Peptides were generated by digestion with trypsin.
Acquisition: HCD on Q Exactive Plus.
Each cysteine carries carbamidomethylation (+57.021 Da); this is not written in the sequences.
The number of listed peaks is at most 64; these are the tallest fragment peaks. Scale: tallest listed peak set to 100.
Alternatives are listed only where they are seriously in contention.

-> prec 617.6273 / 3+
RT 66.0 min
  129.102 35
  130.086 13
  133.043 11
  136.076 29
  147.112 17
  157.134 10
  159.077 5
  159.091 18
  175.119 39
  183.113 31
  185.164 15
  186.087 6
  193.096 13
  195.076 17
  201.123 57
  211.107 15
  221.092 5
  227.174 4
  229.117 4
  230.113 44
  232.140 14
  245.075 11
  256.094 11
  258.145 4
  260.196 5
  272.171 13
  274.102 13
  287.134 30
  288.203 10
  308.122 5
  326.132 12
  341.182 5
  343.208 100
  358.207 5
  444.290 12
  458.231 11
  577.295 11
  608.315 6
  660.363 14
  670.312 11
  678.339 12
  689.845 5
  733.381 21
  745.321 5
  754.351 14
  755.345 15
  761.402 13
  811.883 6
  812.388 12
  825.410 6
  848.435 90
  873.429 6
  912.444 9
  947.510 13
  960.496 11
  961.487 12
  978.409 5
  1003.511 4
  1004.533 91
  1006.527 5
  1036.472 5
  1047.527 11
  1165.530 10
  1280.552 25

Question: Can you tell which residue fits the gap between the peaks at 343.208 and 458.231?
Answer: The separation is 115.023, consistent with aspartate (D) at residue mass 115.027.

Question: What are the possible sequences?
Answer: EVDEYKNFRPDDPAR
P(correct): 99%

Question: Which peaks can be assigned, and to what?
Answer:
136.076 → imm Y
175.119 → y1
201.123 → a2
211.107 → b2-H2O
229.117 → b2
287.134 → y5²⁺
326.132 → b3-H2O
343.208 → y3
458.231 → y4
608.315 → y10²⁺
670.312 → y6
689.845 → y11²⁺
811.883 → y13²⁺

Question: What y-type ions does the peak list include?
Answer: y1, y3, y4, y5, y6, y10, y11 and y13.

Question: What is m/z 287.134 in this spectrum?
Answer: Peak m/z 287.134 -> y5²⁺: the last 5 residues (DDPAR), charge 2+.

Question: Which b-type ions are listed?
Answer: b2.